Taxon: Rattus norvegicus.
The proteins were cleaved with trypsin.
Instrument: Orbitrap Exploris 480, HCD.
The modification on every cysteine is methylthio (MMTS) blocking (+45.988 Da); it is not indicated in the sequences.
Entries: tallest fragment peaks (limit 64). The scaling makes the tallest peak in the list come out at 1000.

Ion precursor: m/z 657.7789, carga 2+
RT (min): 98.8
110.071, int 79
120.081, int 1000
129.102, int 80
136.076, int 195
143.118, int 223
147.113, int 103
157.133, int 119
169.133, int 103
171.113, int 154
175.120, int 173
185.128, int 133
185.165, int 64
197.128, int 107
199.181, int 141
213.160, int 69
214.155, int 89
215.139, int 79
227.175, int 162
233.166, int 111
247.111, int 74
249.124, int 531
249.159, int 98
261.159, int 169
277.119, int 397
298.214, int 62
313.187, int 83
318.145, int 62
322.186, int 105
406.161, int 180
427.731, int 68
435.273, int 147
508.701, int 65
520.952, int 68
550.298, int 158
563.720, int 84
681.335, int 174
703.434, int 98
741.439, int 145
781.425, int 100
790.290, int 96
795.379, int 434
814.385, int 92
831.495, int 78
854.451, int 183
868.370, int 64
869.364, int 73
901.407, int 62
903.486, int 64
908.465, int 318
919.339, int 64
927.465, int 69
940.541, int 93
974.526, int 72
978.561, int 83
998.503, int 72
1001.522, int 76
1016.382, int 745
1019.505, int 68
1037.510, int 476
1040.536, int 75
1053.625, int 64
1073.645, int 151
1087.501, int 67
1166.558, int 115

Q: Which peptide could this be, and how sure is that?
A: GLQPECCAVFR, secure

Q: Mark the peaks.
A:
120.08  Imm-F
1016.38  y8
143.12  a2
175.12  y1
171.11  b2
322.19  y2
790.29  y6
563.72  y9-18^2+
508.70  y8^2+
919.34  y7
Another precursor seems to contribute: FEELNMDLFR, 2+, precursor 657.32. Ions: b2 277.12, b3 406.16, y3 435.27, y4 550.30, y7 908.47, y8 1037.51, y9 1166.56